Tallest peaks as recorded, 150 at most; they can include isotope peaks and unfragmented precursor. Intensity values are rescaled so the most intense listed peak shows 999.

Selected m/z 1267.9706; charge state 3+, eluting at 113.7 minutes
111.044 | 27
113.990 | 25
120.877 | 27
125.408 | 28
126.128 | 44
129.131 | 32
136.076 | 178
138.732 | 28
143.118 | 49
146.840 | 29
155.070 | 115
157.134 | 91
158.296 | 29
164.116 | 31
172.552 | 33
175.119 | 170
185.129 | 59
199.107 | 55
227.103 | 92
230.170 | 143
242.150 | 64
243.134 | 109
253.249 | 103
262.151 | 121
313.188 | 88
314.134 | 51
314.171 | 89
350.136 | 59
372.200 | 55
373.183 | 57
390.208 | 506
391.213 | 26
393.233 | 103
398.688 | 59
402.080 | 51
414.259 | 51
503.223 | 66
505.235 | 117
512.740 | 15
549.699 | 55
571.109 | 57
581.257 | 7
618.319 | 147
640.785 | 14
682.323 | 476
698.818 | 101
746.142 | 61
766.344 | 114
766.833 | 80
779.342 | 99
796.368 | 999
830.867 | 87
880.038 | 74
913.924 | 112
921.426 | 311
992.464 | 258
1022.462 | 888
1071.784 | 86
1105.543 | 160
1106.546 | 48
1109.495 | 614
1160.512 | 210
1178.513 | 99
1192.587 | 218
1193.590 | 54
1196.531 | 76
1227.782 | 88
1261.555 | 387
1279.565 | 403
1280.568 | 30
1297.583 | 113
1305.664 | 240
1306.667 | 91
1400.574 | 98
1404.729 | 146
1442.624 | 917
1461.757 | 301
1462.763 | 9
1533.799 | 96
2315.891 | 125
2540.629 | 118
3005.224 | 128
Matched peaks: 796.368: b5; 1442.624: b11-H2O; 1022.462: b7; 1109.495: b8; 390.208: y3; 682.323: b4; 1279.565: b10-H2O; 921.426: y8; 1461.757: y14; 992.464: y9; 1305.664: y12; 1192.587: y11; 136.076: immonium Y; 175.119: y1; 1105.543: y10; 618.319: y5; 1404.729: y13; 230.170: cleaved tag; 262.151: y2; 505.235: y4; 1297.583: b10; 243.134: internal LE; 393.233: b1; 1178.513: b9-H2O; 779.342: b5-NH3; 227.103: internal PE; 1306.667: y12 13C; 157.134: internal LA-CO; 314.171: internal ALE; 313.188: internal AAGL; 1196.531: b9; 242.150: internal AGL; 185.129: internal LA; 373.183: y3-NH3; 372.200: y3-H2O; 199.107: internal PE-CO; 1193.590: y11 13C; 314.134: internal PES; 1106.546: y10 13C; 126.128: reporter ion; 129.131: reporter ion; 1280.568: b10-H2O 13C; 391.213: y3 13C; 1462.763: y14 13C
Match: (+229.16)-YSSDNPESSTYAAGLALEALAGVISLASSEIDQSR [0.99]
PTMs: a TMT 6/10/11-plex tag on the N-terminus
Molecular formula: C160[13C]4H262N41[15N]O61
Share of listed intensity explained: 75%
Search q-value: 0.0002
Source protein: Dolichyl-diphosphooligosaccharide--protein glycosyltransferase subunit 2 (KIW84_032010, A0A9D5B1D2)
Position in protein: 170-204
Organism: Pisum sativum
Precursor neutral mass: 3800.890 Da
Order taken from the database: S2-D4, P6-E7, Y11-A21, S28-E30

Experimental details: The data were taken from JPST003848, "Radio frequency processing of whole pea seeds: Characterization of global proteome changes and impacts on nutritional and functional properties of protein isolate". The material is from Lathyrus oleraceus subsp. oleraceus. Experimental condition: material: seed protein isolate. Proteolysis was carried out with trypsin. Analysis was carried out on Q Exactive.